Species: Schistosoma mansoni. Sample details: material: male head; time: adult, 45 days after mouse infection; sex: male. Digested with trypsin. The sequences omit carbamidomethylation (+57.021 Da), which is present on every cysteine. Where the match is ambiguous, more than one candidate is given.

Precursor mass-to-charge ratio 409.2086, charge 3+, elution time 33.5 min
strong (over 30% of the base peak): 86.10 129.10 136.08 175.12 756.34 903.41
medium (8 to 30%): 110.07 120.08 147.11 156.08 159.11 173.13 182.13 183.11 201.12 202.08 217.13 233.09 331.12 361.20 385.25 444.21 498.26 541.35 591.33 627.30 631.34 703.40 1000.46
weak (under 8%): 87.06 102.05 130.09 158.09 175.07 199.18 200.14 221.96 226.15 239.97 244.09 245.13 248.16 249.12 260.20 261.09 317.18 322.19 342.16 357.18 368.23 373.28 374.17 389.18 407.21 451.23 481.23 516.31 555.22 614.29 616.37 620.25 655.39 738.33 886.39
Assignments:
mz,ion
175.12,y(1)
361.20,y(2)
498.26,y(3)
627.30,y(4)
756.34,y(5)
903.41,y(6)
1000.46,y(7)
226.15,b(2)
158.09,y(1)-NH3
481.23,y(3)-NH3
738.33,y(5)-H2O
886.39,y(6)-NH3
374.17,PFE internal
102.05,immonium E
110.07,immonium H
120.08,immonium F
Peptide matches:
- PKPFEEHWR: 99%
Theoretical neutral mass: 1224.6040 Da
Error: -0.0 ppm
Share of listed intensity explained: 27%
Bond coverage: 7 of 8
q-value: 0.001
Species: Schistosoma mansoni
Observed mass: 1224.604 Da